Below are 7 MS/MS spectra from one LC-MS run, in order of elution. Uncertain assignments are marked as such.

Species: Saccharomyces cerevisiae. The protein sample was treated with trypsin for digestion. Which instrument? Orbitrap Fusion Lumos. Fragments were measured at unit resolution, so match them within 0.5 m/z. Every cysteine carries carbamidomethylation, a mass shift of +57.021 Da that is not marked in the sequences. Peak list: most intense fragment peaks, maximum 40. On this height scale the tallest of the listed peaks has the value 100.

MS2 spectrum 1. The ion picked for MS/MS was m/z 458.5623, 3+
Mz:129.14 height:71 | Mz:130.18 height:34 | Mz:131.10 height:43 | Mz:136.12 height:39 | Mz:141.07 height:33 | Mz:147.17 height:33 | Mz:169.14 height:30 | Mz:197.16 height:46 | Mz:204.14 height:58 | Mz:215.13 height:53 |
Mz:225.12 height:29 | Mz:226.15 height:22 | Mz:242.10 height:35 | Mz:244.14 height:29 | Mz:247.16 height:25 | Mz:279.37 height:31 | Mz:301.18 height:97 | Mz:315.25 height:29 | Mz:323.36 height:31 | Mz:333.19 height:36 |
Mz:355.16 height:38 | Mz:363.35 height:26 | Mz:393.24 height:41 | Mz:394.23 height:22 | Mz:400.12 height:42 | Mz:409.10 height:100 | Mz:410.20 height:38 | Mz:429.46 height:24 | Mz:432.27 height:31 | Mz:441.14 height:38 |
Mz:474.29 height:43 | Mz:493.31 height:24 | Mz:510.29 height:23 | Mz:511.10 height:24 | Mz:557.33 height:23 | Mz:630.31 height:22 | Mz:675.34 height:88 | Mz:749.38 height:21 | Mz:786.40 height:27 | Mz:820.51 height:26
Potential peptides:
- APQHFYNSQPGK - 0.70
- something unlisted - 0.30
Matched peaks: {"147.17": "y(1)", "204.14": "y(2)", "301.18": "y(3)", "630.31": "y(6)", "169.14": "b(2)", "129.14": "y(1)-18", "141.07": "a(2)", "136.12": "Imm-Y"}

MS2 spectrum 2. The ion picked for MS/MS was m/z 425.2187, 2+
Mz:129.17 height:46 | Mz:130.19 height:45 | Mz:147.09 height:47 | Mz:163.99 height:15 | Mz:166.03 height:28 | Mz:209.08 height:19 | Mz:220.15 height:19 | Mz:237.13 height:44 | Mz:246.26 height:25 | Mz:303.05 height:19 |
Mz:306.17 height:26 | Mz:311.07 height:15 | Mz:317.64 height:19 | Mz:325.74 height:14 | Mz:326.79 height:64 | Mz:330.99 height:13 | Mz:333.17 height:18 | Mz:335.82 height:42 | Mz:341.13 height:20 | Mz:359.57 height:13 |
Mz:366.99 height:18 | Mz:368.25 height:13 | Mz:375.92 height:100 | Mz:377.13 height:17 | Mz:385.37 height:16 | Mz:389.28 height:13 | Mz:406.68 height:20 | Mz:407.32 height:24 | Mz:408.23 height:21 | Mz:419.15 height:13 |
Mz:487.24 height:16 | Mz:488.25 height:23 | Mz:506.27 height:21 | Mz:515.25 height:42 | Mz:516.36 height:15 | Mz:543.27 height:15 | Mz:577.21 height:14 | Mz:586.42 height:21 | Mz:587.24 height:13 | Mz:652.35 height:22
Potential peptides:
- VHS[Phospho]LSVK - 0.95
Matched peaks: {"147.09": "y(1)", "246.26": "y(2)", "333.17": "y(3)", "237.13": "b(2)", "129.17": "y(1)-18", "515.25": "y(5)-98", "652.35": "y(6)-98", "326.79": "y(6)-98^2", "306.17": "b(3)-98", "419.15": "b(4)-98", "506.27": "b(5)-98", "209.08": "a(2)", "516.36": "y(5)-98+i"}

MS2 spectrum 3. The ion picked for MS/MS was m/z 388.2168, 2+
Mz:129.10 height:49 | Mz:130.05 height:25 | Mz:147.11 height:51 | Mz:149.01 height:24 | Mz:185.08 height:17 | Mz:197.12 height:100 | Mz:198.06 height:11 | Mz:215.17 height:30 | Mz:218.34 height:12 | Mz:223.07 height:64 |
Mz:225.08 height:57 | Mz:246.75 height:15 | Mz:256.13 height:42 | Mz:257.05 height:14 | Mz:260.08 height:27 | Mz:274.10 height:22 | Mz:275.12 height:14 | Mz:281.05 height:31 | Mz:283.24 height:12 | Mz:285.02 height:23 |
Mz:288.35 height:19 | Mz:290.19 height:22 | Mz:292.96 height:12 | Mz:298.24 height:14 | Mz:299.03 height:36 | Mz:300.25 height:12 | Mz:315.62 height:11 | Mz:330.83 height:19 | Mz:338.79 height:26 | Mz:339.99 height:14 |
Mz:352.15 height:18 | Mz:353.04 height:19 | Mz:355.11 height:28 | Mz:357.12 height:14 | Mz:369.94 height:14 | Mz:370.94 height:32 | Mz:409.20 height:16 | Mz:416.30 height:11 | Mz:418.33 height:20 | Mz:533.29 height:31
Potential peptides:
- EIDSAIK - 0.90
Matched peaks: {"147.11": "y(1)", "260.08": "y(2)", "418.33": "y(4)", "533.29": "y(5)", "129.10": "y(1)-18", "225.08": "b(2)-18", "215.17": "a(2)"}

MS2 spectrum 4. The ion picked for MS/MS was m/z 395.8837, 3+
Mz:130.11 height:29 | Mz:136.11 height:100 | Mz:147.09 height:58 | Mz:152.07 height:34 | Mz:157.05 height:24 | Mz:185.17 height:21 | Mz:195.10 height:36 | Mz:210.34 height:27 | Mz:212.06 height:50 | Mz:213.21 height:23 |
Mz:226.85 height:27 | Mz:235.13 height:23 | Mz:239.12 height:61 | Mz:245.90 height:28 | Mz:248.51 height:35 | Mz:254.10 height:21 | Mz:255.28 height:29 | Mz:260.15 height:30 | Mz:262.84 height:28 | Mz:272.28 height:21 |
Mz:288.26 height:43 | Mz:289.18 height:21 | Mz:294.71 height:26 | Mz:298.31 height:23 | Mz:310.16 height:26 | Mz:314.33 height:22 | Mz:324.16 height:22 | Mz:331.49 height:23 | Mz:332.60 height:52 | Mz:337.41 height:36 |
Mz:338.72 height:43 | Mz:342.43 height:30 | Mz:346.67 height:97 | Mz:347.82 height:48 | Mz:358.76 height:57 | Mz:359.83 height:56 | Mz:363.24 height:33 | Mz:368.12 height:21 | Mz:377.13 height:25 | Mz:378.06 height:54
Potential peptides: unidentified

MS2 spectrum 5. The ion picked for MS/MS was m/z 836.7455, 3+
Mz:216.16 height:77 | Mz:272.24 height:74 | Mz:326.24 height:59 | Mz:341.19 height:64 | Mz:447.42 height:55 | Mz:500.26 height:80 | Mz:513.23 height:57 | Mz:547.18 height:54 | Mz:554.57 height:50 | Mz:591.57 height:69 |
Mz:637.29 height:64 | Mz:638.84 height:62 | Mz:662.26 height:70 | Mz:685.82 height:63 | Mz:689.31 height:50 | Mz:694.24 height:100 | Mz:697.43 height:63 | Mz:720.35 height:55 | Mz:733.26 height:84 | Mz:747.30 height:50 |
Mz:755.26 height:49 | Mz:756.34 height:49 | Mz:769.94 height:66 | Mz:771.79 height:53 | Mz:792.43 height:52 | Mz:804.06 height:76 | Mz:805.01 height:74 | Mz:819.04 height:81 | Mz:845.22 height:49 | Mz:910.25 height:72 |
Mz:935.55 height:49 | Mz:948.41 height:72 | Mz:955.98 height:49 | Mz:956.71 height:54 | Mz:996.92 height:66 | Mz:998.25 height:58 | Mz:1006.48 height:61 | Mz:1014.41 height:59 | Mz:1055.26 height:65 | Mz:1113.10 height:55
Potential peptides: no reliable match

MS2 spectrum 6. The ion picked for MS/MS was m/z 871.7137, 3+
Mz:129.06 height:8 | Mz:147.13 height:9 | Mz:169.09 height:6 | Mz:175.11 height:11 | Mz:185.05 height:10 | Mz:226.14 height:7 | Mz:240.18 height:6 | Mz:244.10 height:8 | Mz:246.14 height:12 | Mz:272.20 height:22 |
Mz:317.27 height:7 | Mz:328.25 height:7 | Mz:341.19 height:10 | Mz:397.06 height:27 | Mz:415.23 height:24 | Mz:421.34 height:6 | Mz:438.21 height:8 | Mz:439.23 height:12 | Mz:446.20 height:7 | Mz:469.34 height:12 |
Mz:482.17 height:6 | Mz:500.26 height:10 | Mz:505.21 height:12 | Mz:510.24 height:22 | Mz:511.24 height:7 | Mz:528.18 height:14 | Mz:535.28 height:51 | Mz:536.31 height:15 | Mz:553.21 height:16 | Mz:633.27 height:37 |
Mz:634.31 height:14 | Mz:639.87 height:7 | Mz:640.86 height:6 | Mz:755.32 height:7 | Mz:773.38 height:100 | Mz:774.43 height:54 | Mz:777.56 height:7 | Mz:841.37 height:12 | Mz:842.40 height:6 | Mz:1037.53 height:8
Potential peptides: unidentified

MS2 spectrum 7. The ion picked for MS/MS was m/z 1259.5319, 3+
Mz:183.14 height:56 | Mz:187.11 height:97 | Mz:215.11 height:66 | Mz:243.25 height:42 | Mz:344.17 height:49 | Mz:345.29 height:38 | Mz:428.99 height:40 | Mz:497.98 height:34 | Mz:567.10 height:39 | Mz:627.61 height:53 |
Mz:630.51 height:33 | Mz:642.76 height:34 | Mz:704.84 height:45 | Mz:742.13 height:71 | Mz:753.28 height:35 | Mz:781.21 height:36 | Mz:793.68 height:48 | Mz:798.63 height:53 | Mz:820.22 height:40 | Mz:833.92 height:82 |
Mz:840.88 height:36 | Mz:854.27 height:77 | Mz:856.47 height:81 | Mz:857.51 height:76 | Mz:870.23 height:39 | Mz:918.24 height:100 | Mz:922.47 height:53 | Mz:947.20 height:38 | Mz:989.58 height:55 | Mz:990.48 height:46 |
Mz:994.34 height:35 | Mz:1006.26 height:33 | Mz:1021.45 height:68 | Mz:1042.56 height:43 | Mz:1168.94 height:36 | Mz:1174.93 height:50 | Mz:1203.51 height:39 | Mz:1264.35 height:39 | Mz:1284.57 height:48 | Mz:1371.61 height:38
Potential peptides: no confident match